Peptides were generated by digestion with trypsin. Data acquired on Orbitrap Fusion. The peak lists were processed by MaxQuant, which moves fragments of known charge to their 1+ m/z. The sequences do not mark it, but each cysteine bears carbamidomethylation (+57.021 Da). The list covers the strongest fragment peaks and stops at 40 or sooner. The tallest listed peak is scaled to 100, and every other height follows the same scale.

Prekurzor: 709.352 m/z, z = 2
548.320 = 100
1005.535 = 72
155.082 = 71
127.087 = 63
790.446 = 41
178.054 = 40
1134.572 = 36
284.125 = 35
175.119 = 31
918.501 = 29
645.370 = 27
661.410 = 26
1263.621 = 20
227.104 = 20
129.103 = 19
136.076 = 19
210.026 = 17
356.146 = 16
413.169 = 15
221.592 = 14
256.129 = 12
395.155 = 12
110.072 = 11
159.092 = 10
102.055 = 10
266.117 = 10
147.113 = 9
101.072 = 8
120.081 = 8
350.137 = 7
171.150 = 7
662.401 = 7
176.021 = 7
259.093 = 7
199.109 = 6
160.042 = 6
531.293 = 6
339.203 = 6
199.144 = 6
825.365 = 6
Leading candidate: GPEESQELPYIR
Match probability: 0.99
Modified residues: none; Calculated monoisotopic mass: 1416.6885 Da; Explained intensity: 76%; Bonds covered: 8 of 11; Measured neutral mass: 1416.689 Da; Order taken from the database: G1-P2, P9-I11
Annotation:
548.320 = 100 <y4>
1005.535 = 72 <y8>
155.082 = 71 <b2>
127.087 = 63 <a2>
790.446 = 41 <y6>
178.054 = 40 <?>
1134.572 = 36 <y9>
284.125 = 35 <b3>
175.119 = 31 <y1>
918.501 = 29 <y7>
645.370 = 27 <?>
661.410 = 26 <y5>
1263.621 = 20 <y10>
227.104 = 20 <internal PE>
129.103 = 19 <?>
136.076 = 19 <Y immonium>
210.026 = 17 <?>
356.146 = 16 <internal PEE>
413.169 = 15 <b4>
221.592 = 14 <?>
256.129 = 12 <a3>
395.155 = 12 <b4-H2O>
110.072 = 11 <?>
159.092 = 10 <?>
102.055 = 10 <E immonium>
266.117 = 10 <b3-H2O>
147.113 = 9 <?>
101.072 = 8 <Q immonium>
120.081 = 8 <?>
350.137 = 7 <?>
171.150 = 7 <?>
662.401 = 7 <?>
176.021 = 7 <?>
259.093 = 7 <internal EE>
199.109 = 6 <internal PE-CO>
160.042 = 6 <?>
531.293 = 6 <y4-NH3>
339.203 = 6 <?>
199.144 = 6 <?>
825.365 = 6 <?>